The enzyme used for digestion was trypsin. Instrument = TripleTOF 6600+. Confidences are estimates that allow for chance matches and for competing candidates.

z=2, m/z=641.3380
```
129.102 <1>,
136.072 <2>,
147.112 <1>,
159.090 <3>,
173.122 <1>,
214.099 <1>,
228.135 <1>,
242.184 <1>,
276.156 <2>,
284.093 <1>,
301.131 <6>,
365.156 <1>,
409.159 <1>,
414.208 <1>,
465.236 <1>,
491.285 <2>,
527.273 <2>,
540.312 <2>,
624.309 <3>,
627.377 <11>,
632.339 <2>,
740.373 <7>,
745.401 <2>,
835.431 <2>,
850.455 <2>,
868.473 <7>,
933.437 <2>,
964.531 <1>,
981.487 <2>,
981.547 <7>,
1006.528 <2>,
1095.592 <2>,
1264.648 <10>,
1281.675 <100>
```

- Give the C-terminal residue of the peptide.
  The residue is lysine (K).

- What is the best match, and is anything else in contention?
  WNIKVNHNEK (near certain)

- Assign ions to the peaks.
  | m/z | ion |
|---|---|
| 129.102 | y1-18 |
| 147.112 | y1 |
| 159.090 | imm(W) |
| 276.156 | y2 |
| 301.131 | b2 |
| 414.208 | b3 |
| 491.285 | y8^2 |
| 632.339 | prec-18^2 |
| 740.373 | y6 |
| 850.455 | y7-18 |
| 868.473 | y7 |
| 964.531 | y8-17 |
| 981.547 | y8 |
| 1006.528 | b8 |
| 1095.592 | y9 |
| 1281.675 | prec |

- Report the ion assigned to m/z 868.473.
  It is y7 at m/z 868.473: the last 7 residues (KVNHNEK), charge 1+.